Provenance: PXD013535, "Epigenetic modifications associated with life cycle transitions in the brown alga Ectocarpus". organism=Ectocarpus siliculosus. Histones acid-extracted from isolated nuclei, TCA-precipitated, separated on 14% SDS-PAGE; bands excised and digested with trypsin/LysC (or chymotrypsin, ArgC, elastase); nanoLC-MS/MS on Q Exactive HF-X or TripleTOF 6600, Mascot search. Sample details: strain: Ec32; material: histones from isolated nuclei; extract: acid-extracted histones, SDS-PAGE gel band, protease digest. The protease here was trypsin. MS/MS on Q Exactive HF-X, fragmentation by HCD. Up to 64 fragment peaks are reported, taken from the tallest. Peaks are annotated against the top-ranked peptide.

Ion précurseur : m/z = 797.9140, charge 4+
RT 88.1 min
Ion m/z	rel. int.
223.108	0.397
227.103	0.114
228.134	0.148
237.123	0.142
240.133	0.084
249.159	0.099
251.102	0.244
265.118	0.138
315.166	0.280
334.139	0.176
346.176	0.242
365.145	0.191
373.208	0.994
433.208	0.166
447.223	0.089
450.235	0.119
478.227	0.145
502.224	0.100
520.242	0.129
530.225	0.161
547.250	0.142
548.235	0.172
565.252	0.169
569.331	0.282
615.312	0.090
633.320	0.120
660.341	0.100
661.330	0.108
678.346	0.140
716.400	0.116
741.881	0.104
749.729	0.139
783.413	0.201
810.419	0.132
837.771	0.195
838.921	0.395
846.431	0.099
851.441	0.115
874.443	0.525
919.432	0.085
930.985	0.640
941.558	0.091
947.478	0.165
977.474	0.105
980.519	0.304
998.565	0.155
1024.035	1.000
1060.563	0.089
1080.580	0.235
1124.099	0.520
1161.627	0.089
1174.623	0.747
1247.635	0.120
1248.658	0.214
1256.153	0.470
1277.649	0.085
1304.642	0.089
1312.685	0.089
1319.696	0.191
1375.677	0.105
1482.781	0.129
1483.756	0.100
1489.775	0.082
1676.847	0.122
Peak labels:
ion	m/z
y3	373.208
y5	569.331
y6	716.400
y8	941.558
y9	998.565
y10	1161.627
y11	1248.658
y12	1319.696
y12^2	660.341
y13	1482.781
y13^2	741.881
y14^2	810.419
y15	1676.847
y15^2	838.921
y16^2	874.443
y17^2	930.985
y18^2	980.519
y19^2	1024.035
y20^2	1080.580
y21^2	1124.099
y21^3	749.729
y22^2	1174.623
y22^3	783.413
y23^2	1256.153
y23^3	837.771
y24^2	1312.685
b5	565.252
b6	678.346
y23-NH3^2	1247.635
b3-H2O	346.176
b4-H2O	433.208
b5-H2O	547.250
b5-NH3	548.235
b6-NH3	661.330
int SY-CO	223.108
int PE	227.103
int NL	228.134
int YT-CO	237.123
int SY	251.102
int YT	265.118
int SNL	315.166
int YSN	365.145
int YSNL	478.227
Candidate sequences:
- LSYSNLYTSISVLAGHYASYGPKFPVPEK 0.99
Elemental formula: C150H222N34O43
Theoretical neutral mass: 3187.6230 Da
Explained intensity: 83%
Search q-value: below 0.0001
From protein: Photosystem II 11 kDa protein (PSB, D8LJ72)
Residues: 158-186
Protein's organism: Ectocarpus siliculosus